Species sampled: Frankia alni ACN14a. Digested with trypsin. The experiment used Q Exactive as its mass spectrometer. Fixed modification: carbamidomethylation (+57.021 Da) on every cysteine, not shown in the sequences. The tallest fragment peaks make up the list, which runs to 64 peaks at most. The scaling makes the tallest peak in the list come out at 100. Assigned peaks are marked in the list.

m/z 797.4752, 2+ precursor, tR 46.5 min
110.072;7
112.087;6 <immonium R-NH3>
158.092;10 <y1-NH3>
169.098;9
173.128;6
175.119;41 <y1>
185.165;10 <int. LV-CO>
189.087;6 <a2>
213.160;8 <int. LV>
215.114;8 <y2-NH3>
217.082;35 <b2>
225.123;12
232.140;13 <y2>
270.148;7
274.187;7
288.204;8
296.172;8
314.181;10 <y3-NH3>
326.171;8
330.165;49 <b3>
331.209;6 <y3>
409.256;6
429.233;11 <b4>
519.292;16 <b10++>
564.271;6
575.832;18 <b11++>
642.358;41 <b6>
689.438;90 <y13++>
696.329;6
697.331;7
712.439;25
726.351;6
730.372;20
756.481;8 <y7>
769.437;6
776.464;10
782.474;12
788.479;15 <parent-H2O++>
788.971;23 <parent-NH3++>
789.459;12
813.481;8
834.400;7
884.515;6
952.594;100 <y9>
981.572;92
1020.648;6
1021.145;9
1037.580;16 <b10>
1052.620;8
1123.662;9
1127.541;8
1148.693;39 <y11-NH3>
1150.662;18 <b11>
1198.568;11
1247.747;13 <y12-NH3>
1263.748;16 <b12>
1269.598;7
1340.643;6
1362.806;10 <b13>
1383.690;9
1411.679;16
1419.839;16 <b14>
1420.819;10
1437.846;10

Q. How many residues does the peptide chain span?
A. Number of residues: 15.

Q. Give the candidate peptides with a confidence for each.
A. SELVGRPVAQLLVGR
Confidence: near certain